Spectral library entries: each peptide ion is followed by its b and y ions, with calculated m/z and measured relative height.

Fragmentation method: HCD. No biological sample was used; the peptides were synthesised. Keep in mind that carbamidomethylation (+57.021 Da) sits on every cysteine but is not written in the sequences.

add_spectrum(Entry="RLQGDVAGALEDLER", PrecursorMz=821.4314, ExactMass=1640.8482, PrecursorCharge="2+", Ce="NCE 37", peaks={
    175.119: (86, "y1"),
    270.192: (6, "b2"),
    304.162: (8, "y2"),
    370.706: (3, "b7^2+"),
    398.251: (5, "b3"),
    399.217: (6, "b8^2+"),
    417.246: (100, "y3"),
    434.735: (4, "b9^2+"),
    455.272: (5, "b4"),
    491.277: (3, "b10^2+"),
    532.273: (28, "y4"),
    570.299: (80, "b5"),
    661.315: (6, "y5"),
    669.368: (9, "b6"),
    740.405: (12, "b7"),
    774.399: (7, "y6"),
    797.426: (19, "b8"),
    845.436: (5, "y7"),
    868.464: (34, "b9"),
    902.458: (16, "y8"),
    973.495: (16, "y9"),
    981.548: (11, "b10"),
    1072.563: (56, "y10"),
    1110.590: (17, "b11"),
    1187.590: (5, "y11"),
    1225.617: (75, "b12"),
    1244.612: (15, "y12"),
    1338.701: (7, "b13"),
    1372.670: (10, "y13"),
    1467.744: (12, "b14"),
    1485.754: (12, "y14")
})

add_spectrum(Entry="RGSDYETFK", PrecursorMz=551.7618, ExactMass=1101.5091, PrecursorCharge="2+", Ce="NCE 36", peaks={
    147.113: (74, "y1"),
    294.181: (52, "y2"),
    301.162: (2, "b3"),
    395.229: (25, "y3"),
    405.175: (6, "b7^2+"),
    416.189: (90, "b4"),
    579.252: (48, "b5"),
    687.335: (11, "y5"),
    708.295: (100, "b6"),
    809.342: (80, "b7"),
    946.415: (3, "y8"),
    956.411: (23, "b8")
})

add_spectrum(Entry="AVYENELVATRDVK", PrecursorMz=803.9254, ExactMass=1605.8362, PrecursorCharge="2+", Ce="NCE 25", peaks={
    147.113: (31, "y1"),
    171.113: (13, "b2"),
    246.181: (100, "y2"),
    334.176: (13, "b3"),
    361.208: (12, "y3"),
    463.219: (9, "b4"),
    517.309: (7, "y4"),
    572.820: (13, "y10^2+"),
    577.262: (12, "b5"),
    618.357: (20, "y5"),
    637.341: (10, "y11^2+"),
    681.338: (8, "b12^2+"),
    689.394: (62, "y6"),
    706.304: (20, "b6"),
    718.873: (81, "y12^2+"),
    768.407: (7, "y13^2+"),
    788.462: (37, "y7"),
    901.547: (39, "y8"),
    1030.589: (15, "y9"),
    1090.542: (8, "b10"),
    1144.632: (29, "y10"),
    1273.675: (16, "y11"),
    1361.670: (82, "b12"),
    1436.738: (10, "y12"),
    1460.738: (20, "b13")
})

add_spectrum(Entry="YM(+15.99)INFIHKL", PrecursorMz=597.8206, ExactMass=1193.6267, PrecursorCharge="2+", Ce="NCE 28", peaks={
    132.102: (5, "y1"),
    260.197: (44, "y2"),
    311.106: (74, "b2"),
    397.256: (42, "y3"),
    424.190: (15, "b3"),
    510.340: (9, "y4"),
    516.289: (27, "y8^2+"),
    532.273: (12, "b8^2+"),
    657.408: (15, "y5"),
    685.301: (12, "b5"),
    771.451: (52, "y6"),
    798.385: (8, "b6"),
    884.535: (100, "y7"),
    935.444: (11, "b7"),
    1031.571: (14, "y8")
})

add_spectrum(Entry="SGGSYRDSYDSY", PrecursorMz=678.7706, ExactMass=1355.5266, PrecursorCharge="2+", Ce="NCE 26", peaks={
    145.061: (19, "b2"),
    182.081: (89, "y1"),
    202.082: (12, "b3"),
    269.113: (96, "y2"),
    289.114: (8, "b4"),
    384.140: (9, "y3"),
    405.672: (2, "b8^2+"),
    452.178: (1, "b5"),
    487.204: (3, "b9^2+"),
    544.718: (27, "b10^2+"),
    547.203: (2, "y4"),
    588.234: (19, "b11^2+"),
    608.279: (11, "b6"),
    635.255: (1, "y11^2+"),
    723.306: (10, "b7"),
    810.338: (22, "b8"),
    905.364: (7, "y7"),
    973.401: (47, "b9"),
    1068.427: (9, "y8"),
    1088.428: (100, "b10"),
    1155.459: (5, "y9"),
    1175.460: (43, "b11"),
    1212.480: (6, "y10"),
    1269.502: (2, "y11")
})

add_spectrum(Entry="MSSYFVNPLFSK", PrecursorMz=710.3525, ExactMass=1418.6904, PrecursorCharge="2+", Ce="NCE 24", peaks={
    147.113: (3, "y1"),
    219.080: (34, "b2"),
    234.145: (19, "y2"),
    306.112: (14, "b3"),
    381.213: (17, "y3"),
    469.175: (8, "b4"),
    476.269: (5, "y8^2+"),
    494.297: (1, "y4"),
    557.800: (5, "y9^2+"),
    591.350: (40, "y5"),
    601.316: (5, "y10^2+"),
    616.244: (8, "b5"),
    644.832: (3, "y11^2+"),
    705.393: (65, "y6"),
    715.312: (6, "b6"),
    804.461: (75, "y7"),
    829.355: (4, "b7"),
    951.530: (100, "y8"),
    1039.492: (3, "b9"),
    1114.593: (33, "y9"),
    1186.560: (4, "b10"),
    1201.625: (54, "y10"),
    1288.657: (29, "y11")
})

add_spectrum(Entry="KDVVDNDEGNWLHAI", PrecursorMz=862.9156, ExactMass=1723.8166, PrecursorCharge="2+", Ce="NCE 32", peaks={
    132.102: (1, "y1"),
    203.139: (4, "y2"),
    244.129: (27, "b2"),
    340.198: (100, "y3"),
    343.198: (37, "b3"),
    442.266: (18, "b4"),
    453.282: (12, "y4"),
    543.739: (3, "b10^2+"),
    557.293: (19, "b5"),
    636.778: (7, "b11^2+"),
    639.361: (7, "y5"),
    671.336: (4, "b6"),
    761.850: (36, "b13^2+"),
    786.363: (10, "b7"),
    797.368: (20, "b14^2+"),
    810.426: (10, "y7"),
    915.405: (6, "b8"),
    939.468: (7, "y8"),
    972.427: (2, "b9"),
    1054.495: (7, "y9"),
    1086.470: (27, "b10"),
    1168.538: (11, "y10"),
    1272.549: (13, "b11"),
    1283.565: (14, "y11"),
    1385.633: (22, "b12"),
    1481.702: (2, "y13")
})

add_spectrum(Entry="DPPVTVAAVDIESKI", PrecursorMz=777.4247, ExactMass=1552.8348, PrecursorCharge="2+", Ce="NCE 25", peaks={
    213.087: (50, "b2"),
    260.197: (7, "y2"),
    310.140: (37, "b3"),
    347.229: (21, "y3"),
    409.208: (46, "b4"),
    476.271: (20, "y4"),
    510.256: (22, "b5"),
    589.356: (10, "y5"),
    609.324: (28, "b6"),
    671.385: (56, "y13^2+"),
    680.361: (28, "b7"),
    704.383: (23, "y6"),
    719.911: (63, "y14^2+"),
    751.398: (15, "b8"),
    803.451: (17, "y7"),
    850.467: (17, "b9"),
    874.488: (46, "y8"),
    945.525: (100, "y9"),
    965.494: (8, "b10"),
    1044.594: (44, "y10"),
    1078.578: (11, "b11"),
    1145.641: (89, "y11"),
    1207.620: (9, "b12"),
    1244.710: (18, "y12"),
    1341.762: (98, "y13")
})

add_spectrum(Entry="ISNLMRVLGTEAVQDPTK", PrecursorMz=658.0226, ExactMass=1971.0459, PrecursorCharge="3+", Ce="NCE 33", peaks={
    147.113: (33, "y1"),
    201.123: (31, "b2"),
    248.160: (12, "y2"),
    315.166: (13, "b3"),
    344.187: (6, "y6^2+"),
    345.213: (100, "y3"),
    428.250: (4, "b4"),
    460.240: (23, "y4"),
    588.299: (35, "y5"),
    687.367: (25, "y6"),
    707.388: (4, "y13^2+"),
    715.392: (17, "b6"),
    758.404: (44, "y7"),
    772.909: (31, "y14^2+"),
    814.460: (21, "b7"),
    829.451: (21, "y15^2+"),
    886.472: (50, "y16^2+"),
    887.447: (21, "y8"),
    929.988: (98, "y17^2+"),
    1045.516: (19, "y10"),
    1085.614: (6, "b10"),
    1158.600: (6, "y11")
})

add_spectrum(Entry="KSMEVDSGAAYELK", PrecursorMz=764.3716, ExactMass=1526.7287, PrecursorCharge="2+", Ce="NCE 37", peaks={
    147.113: (100, "y1"),
    216.134: (21, "b2"),
    260.197: (84, "y2"),
    347.175: (13, "b3"),
    389.239: (32, "y3"),
    552.303: (45, "y4"),
    623.340: (26, "y5"),
    690.313: (24, "b6"),
    751.398: (21, "y7"),
    834.366: (21, "b8"),
    838.430: (37, "y8"),
    905.403: (42, "b9"),
    953.457: (34, "y9"),
    976.440: (66, "b10"),
    1052.526: (29, "y10"),
    1139.504: (16, "b11"),
    1181.568: (29, "y11"),
    1268.546: (13, "b12"),
    1312.609: (18, "y12"),
    1399.641: (21, "y13")
})

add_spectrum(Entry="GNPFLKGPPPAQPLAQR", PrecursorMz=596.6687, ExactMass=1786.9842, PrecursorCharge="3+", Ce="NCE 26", peaks={
    172.072: (10, "b2"),
    175.119: (2, "y1"),
    269.124: (1, "b3"),
    292.679: (32, "y5^2+"),
    303.178: (2, "y2"),
    356.709: (2, "y6^2+"),
    374.215: (5, "y3"),
    416.193: (2, "b4"),
    440.754: (1, "y8^2+"),
    454.753: (5, "b9^2+"),
    487.299: (6, "y4"),
    489.280: (4, "y9^2+"),
    529.277: (4, "b5"),
    537.806: (4, "y10^2+"),
    538.798: (3, "b11^2+"),
    566.317: (3, "y11^2+"),
    584.352: (100, "y5"),
    602.827: (6, "b12^2+"),
    630.365: (9, "y12^2+"),
    686.907: (11, "y13^2+"),
    712.410: (11, "y6"),
    714.393: (2, "b7"),
    743.414: (3, "b15^2+"),
    760.441: (10, "y14^2+"),
    783.447: (8, "y7"),
    807.444: (2, "b16^2+"),
    808.967: (34, "y15^2+"),
    811.446: (2, "b8"),
    880.500: (11, "y8"),
    977.553: (3, "y9"),
    1074.605: (2, "y10"),
    1076.589: (6, "b11"),
    1131.627: (4, "y11"),
    1204.647: (5, "b12")
})